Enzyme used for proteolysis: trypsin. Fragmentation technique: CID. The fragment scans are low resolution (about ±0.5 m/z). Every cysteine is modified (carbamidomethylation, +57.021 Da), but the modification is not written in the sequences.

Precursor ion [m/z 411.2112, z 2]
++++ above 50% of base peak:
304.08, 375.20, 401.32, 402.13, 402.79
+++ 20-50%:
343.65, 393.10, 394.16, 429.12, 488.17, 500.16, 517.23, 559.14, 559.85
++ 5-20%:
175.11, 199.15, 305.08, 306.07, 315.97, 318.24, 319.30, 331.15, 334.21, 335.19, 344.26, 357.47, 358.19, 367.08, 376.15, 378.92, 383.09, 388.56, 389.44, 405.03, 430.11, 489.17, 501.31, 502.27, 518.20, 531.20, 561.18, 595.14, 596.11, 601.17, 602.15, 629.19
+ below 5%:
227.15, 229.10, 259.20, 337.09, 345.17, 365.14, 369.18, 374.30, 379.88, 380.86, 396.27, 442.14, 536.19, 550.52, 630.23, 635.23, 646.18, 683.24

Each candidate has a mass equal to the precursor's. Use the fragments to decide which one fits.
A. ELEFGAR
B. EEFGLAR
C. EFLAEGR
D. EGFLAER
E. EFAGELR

D. Series b and y, matched ions: 1 for A, 2 for B, 1 for C, 8 for D and 2 for E.

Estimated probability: 0.99
Fragment annotation: 175.11 y_1 | 304.08 y_2 | 306.07 a_3 | 318.24 y_5²⁺ | 334.21 b_3 | 358.19 y_3-NH3 | 375.20 y_3 | 376.15 y_3 isotope | 402.13 precursor-H2O²⁺ | 488.17 y_4 | 489.17 y_4 isotope | 629.19 b_6-H2O | 630.23 b_6-H2O isotope | 635.23 y_5